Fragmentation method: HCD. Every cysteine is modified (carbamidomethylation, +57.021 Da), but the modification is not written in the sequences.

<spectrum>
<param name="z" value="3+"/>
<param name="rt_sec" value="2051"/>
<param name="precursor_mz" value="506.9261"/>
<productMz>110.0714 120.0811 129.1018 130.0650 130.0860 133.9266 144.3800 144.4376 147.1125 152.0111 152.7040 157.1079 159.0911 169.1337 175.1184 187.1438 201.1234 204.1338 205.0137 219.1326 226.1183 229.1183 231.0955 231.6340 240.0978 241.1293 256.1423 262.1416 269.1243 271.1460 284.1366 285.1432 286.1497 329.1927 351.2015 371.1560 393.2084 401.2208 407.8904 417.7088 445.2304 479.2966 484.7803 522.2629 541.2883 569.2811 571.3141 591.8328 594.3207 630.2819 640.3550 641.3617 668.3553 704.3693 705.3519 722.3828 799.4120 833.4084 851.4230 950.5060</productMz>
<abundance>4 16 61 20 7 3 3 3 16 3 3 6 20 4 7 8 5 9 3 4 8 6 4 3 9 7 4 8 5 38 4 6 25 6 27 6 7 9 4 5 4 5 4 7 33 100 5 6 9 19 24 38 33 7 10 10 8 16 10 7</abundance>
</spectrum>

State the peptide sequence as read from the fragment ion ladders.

The neutral mass of the precursor (m/z 506.9261, 3+) is 1517.756 Da.

y-ion ladder, read starting at the C-terminus, from H2O plus a proton (19.018):
y1 147.1125: +128.0947 = K
y2 204.1338: +57.0213 = G
y3 351.2015: +147.0677 = F
y4 479.2966: +128.0951 = K
y5 594.3207: +115.0241 = D
y6 722.3828: +128.0621 = Q
y7 851.4230: +129.0402 = E
From the final y ion to the full peptide (MH+): 667.34 = a gap, left open

b series (read from the N-terminus; start 1.007, a proton):
b2 286.1497: +285.1424 = a gap that may be E + R, or V + W (this step gives no order)
b4 569.2811: +283.1314 = a gap that may be P + W (this step gives no order)
b5 668.3553: +99.0742 = V

The steps fix (285.1424 Da)(283.1314 Da)VEQDKFGK, where a mass stands for residues that they leave open.

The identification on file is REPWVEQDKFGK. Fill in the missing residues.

RE accounts for the 285.1424 gap (calc. 285.144).
PW accounts for the 283.1314 gap (calc. 283.132).
Whole peptide: calculated 1517.763 Da, measured 1517.756.

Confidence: 0.99
Ions assigned: y1 at 147.1125, y2 at 204.1338, y3 at 351.2015, y4 at 479.2966, y5 at 594.3207, y6 at 722.3828, y7 at 851.4230, b2 at 286.1497, b4 at 569.2811, b4++ at 285.1432, b5 at 668.3553, y1-H2O at 129.1018, y1-NH3 at 130.0860, y6-H2O at 704.3693, y6-NH3 at 705.3519, y7-H2O at 833.4084, b2-NH3 at 269.1243, a4 at 541.2883, a5 at 640.3550, int(VE-CO) at 201.1234, int(VE) at 229.1183, int(PW-CO) at 256.1423, int(PW) at 284.1366, immonium F at 120.0811, immonium W at 159.0911